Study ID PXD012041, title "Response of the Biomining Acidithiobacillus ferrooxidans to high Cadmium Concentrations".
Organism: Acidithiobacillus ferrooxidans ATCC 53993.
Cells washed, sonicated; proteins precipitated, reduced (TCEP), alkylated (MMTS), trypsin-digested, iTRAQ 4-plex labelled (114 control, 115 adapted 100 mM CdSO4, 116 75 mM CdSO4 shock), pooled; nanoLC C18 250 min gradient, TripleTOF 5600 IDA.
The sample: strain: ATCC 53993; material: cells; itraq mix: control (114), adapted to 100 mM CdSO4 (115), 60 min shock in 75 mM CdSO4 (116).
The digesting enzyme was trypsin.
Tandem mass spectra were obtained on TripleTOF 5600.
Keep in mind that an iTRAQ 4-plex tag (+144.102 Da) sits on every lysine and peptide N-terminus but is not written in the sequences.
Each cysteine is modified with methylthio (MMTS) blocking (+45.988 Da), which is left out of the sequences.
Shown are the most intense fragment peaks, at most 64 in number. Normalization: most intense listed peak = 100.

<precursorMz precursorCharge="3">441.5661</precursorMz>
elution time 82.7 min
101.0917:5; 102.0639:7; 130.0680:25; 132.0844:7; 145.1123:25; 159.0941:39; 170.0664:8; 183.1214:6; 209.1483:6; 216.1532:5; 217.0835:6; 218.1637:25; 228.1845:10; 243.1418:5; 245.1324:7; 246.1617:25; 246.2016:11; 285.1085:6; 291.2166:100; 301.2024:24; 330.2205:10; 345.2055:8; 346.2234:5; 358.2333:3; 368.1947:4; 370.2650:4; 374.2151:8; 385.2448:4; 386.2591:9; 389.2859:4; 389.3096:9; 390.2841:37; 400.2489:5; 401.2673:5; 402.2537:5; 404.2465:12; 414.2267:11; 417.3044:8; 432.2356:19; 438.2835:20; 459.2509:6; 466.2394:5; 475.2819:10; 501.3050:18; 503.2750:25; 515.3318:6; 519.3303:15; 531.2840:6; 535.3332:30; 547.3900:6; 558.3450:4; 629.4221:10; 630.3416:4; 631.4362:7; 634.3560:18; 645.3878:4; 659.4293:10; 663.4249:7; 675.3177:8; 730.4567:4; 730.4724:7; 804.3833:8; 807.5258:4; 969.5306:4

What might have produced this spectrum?
TWAWDEVK
Chance of being right: 99%

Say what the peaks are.
| m/z | ion |
|---|---|
| 159.0941 | imm W |
| 218.1637 | a1 |
| 246.1617 | b1 |
| 291.2166 | y1 |
| 390.2841 | y2 |
| 404.2465 | a2 |
| 414.2267 | b2-H2O |
| 432.2356 | b2 |
| 475.2819 | a3 |
| 503.2750 | b3 |
| 519.3303 | y3 |
| 634.3560 | y4 |
| 804.3833 | b5 |